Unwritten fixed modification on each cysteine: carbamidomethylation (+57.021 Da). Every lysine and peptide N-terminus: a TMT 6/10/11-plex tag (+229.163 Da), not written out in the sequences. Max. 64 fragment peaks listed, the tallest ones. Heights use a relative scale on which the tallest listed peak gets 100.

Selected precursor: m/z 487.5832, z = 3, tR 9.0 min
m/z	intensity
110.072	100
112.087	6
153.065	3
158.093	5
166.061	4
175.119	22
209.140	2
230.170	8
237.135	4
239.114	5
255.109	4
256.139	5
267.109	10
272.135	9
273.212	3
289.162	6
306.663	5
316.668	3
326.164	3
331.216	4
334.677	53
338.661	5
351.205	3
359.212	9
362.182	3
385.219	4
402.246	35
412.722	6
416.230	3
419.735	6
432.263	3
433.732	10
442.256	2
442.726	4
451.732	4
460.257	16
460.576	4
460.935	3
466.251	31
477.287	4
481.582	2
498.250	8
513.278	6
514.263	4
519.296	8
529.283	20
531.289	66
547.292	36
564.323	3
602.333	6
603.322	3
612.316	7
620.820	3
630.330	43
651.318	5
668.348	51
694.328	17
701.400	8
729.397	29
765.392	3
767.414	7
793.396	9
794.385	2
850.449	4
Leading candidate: ETSM(+15.99)VHELNR 0.99
Modified residues: oxidation on M4 | Calculated mass: 1459.7292 Da | Intensity explained: 84% | Backbone bonds with an ion: 9 of 9 | Source protein: SEC61 translocon subunit alpha 1 (SEC61A1, A0A8V1A1N9) | Location: 394-403 | Protein's organism: Gallus gallus | Measured neutral mass: 1459.728 Da
Explained peaks: 175.119 y1 | 289.162 y2 | 402.246 y3 | 531.289 y4 | 668.348 y5 | 334.677 y5^2+ | 767.414 y6 | 359.212 b1 | 460.257 b2 | 547.292 b3 | 694.328 b4 | 793.396 b5 | 158.093 y1-NH3 | 272.135 y2-NH3 | 385.219 y3-NH3 | 513.278 y4-H2O | 514.263 y4-NH3 | 651.318 y5-NH3 | 326.164 y5-NH3^2+ | 850.449 y7-CH4SO | 529.283 b3-H2O | 630.330 b4-CH4SO | 729.397 b5-CH4SO | 331.216 a1 | 432.263 a2 | 519.296 a3 | 466.251 precursor-CH4SO^3+ | 481.582 precursor-H2O^3+ | 209.140 internal-VH-CO | 237.135 internal-VH | 239.114 internal-HE-CO | 267.109 internal-HE | 110.072 H immonium | 112.087 R-NH3 immonium | 230.170 tag ion

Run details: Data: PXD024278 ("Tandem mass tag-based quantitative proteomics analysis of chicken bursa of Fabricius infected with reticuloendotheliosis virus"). Material from Gallus gallus was analysed. The sample: strain: specific-pathogen-free chicken; material: bursa of Fabricius; fraction: 5. enzyme=trypsin. The instrument in this experiment was Q Exactive Plus; ions were fragmented by HCD.